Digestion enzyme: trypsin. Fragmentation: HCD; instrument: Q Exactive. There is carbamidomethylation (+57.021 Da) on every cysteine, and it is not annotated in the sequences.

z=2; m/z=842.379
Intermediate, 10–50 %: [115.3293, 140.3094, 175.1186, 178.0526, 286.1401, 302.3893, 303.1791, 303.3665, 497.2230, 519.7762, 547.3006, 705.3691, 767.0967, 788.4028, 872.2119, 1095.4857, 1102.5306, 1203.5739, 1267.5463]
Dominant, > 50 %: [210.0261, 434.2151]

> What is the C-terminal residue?
Arginine, symbol R.

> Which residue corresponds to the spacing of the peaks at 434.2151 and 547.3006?
The observed gap, 113.0855, agrees with the residue mass of leucine or isoleucine (L/I), 113.0841.

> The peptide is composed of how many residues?
15 residues long.

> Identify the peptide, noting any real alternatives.
LDGMTADQM[+15.9949]SALMQR (0.98)

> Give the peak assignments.
175.12 [y1]; 286.14 [b3]; 303.18 [y2]; 434.22 [y3]; 547.30 [y4]; 705.37 [y6]; 788.40 [y7-CH4SO]; 1095.49 [y9]; 1102.53 [y10-CH4SO]; 1203.57 [y11-CH4SO]

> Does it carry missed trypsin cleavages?
None present.

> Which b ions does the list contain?
b3.